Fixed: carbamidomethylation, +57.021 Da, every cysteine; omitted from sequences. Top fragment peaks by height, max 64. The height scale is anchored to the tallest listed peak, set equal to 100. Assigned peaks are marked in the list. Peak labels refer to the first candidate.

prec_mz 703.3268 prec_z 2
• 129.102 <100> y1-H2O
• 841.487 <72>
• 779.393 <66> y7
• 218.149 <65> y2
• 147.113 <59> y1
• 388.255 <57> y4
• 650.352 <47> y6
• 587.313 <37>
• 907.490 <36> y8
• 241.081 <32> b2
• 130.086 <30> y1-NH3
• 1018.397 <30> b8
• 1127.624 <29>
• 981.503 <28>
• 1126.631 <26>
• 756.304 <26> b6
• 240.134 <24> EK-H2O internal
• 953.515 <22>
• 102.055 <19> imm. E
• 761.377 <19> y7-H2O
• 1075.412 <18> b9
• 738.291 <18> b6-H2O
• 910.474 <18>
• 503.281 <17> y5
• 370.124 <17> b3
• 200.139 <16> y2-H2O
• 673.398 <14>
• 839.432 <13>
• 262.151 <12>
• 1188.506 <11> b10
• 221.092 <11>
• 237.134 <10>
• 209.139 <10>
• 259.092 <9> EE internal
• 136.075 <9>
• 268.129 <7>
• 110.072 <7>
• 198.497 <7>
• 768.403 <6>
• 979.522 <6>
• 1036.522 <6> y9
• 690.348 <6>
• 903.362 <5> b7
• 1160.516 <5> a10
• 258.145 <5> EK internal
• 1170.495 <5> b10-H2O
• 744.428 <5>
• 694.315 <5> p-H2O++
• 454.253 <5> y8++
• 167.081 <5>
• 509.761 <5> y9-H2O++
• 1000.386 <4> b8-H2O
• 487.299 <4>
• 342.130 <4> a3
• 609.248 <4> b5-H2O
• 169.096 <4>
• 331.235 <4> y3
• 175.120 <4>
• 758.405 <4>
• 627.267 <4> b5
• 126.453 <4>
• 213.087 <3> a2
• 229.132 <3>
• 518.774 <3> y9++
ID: (-18.01)-EEEEKEFDGLAK (0.70)
Measured neutral mass: 1404.639 Da

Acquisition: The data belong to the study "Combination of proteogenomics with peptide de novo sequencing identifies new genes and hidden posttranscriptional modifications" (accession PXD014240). Material from Sordaria macrospora was analysed. The sample: strain: R19027 (wild type); genotype: wild type; genome: PRJNA391581; material: mycelium; time: 7 days; medium: BMM liquid medium; method: trypsin digestion, pH 8. Proteolysis was carried out with trypsin.